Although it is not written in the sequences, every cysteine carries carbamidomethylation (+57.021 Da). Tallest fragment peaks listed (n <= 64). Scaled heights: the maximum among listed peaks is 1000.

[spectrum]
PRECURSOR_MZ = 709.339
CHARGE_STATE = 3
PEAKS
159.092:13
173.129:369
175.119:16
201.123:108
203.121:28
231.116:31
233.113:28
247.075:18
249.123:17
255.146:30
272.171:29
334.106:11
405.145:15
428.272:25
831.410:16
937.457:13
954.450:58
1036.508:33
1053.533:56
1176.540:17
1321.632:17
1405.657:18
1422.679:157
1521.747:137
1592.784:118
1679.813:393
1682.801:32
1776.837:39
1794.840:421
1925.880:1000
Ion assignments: 175.119 -> y1 +R, 272.171 -> y2 +P, 428.272 -> y3 +R, 1321.632 -> y10, 1422.679 -> y11 +T, 1521.747 -> y12 +V, 1592.784 -> y13 +A, 1679.813 -> y14 +S, 1794.840 -> y15 +D, 1925.880 -> y16 +M, 201.123 -> b2 +SI, 255.146 -> y2-NH3, 1176.540 -> y9-NH3, 1405.657 -> y11-NH3, 831.410 -> y14-H2O++, 1776.837 -> y15-H2O, 173.129 -> a2, 247.075 -> MD internal, 334.106 -> MDS internal, 405.145 -> MDSA internal
Assignment: SIMDSAVTQYMENVERPR (99%)
Elemental formula: C88H144N26O31S2
Calculated monoisotopic mass: 2124.9932 Da
Intensity explained: 91%
Backbone bonds with an ion: 10 of 17
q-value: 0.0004
Taxon: Nematostella vectensis
Measured neutral mass: 2124.995 Da
Order taken from the database: S1-I2, Q9-E15

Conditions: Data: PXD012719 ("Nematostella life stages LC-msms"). Sample origin: Nematostella vectensis. The proteins had been digested by trypsin. Recorded on Q Exactive. Where isotope peaks gave a fragment's charge, it was converted to its singly charged m/z.